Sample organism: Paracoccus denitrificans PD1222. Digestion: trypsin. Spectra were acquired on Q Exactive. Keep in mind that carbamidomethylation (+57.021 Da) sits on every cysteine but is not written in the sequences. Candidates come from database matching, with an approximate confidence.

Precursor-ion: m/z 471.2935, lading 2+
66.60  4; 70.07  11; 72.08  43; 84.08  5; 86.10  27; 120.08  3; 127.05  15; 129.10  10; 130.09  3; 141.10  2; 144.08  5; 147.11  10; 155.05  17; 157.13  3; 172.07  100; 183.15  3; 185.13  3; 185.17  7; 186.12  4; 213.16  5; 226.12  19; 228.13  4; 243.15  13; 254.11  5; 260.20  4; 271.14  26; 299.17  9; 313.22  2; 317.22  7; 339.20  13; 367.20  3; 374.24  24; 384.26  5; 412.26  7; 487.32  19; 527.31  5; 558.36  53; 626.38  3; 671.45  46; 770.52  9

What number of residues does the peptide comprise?
Residue count: 10.

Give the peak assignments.
72.08 [immonium V] | 84.08 [immonium K-NH3] | 86.10 [immonium L/I] | 129.10 [y1-H2O] | 130.09 [y1-NH3] | 144.08 [a2] | 147.11 [y1] | 155.05 [b2-NH3] | 157.13 [internal-LA-CO] | 172.07 [b2] | 185.13 [internal-LA] | 185.17 [internal-VL-CO] | 213.16 [internal-VL] | 228.13 [internal-IGG] | 243.15 [a3] | 254.11 [b3-NH3] | 260.20 [y2] | 271.14 [b3] | 299.17 [internal-AIGG] | 317.22 [y3] | 367.20 [b4-NH3] | 374.24 [y4] | 487.32 [y5] | 558.36 [y6] | 671.45 [y7] | 770.52 [y8]

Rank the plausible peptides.
GNVLAIGGLK [0.99]

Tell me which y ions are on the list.
y1, y2, y3, y4, y5, y6, y7 and y8.

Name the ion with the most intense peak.
The peak at m/z 172.07 comes from b2, that is, the first 2 residues (GN), charge 1+.